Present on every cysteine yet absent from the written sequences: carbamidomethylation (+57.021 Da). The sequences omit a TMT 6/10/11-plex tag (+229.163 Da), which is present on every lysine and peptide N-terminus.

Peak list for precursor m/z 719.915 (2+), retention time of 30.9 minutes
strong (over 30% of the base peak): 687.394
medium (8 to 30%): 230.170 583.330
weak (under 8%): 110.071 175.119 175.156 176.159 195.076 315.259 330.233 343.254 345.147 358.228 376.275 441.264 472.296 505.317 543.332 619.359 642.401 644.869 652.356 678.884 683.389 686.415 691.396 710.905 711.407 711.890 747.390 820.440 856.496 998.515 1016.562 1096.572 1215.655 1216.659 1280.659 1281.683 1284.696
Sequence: LEAVVN(+0.98)GHTLR (0.99)
PTMs: deamidation on N6; Chemical formula: C60[13C]4H108N17[15N]O19; Matched intensity: 25%; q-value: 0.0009; From protein: Osmotically inducible protein OsmC (DQK91_04520, A0A6P1ZK12); Location: 14-24; Precursor neutral mass: 1437.815 Da; Order taken from the database: V5-N6, G7-L10
Assigned peaks:
  175.119 y1
  583.330 y5
  1096.572 y10
  343.254 b1
  472.296 b2
  543.332 b3
  642.401 b4
  856.496 b6
  315.259 a1
  710.905 precursor-H2O++
  110.071 immonium H
  230.170 tag ion
  711.407 precursor-H2O++ 13C

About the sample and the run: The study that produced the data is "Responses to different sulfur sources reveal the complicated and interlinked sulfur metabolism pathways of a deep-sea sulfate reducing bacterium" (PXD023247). Sample source (organism): Oceanidesulfovibrio marinus. Sample details: run type: fraction series; strain: CS1; material: cells. Proteolysis: trypsin. Mass spectrometer Q Exactive Plus, fragmentation HCD.